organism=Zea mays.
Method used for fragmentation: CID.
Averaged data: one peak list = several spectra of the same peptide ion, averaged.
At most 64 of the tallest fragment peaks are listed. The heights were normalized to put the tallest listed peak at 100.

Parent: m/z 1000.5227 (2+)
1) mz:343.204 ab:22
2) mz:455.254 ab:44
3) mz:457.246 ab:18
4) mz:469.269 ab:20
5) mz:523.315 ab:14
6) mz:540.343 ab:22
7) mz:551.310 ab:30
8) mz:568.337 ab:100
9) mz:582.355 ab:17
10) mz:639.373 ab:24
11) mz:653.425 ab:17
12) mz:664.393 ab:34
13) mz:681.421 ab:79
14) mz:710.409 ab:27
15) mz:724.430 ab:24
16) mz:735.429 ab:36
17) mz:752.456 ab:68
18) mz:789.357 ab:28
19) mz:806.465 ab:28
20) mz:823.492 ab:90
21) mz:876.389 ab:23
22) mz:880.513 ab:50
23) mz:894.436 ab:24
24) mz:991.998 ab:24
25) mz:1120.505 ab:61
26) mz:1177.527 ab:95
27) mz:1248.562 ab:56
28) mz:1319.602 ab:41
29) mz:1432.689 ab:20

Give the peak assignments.
y3 at 343.20, b5 at 455.25, y4 at 457.25, a6 at 540.34, b6-NH3 at 551.31, b6 at 568.34, a7 at 653.43, b7-NH3 at 664.39, b7 at 681.42, b8-NH3 at 735.43, b8 at 752.46, y8 at 789.36, b9-NH3 at 806.47, b9 at 823.49, y9 at 876.39, b10 at 880.51, y19++ at 894.44, precursor-NH3++ at 992.00, y11 at 1120.51, y12 at 1177.53, y13 at 1248.56, y14 at 1319.60, y15 at 1432.69

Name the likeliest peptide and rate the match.
IVGANILAAGPFSGGSMNPAR (0.99)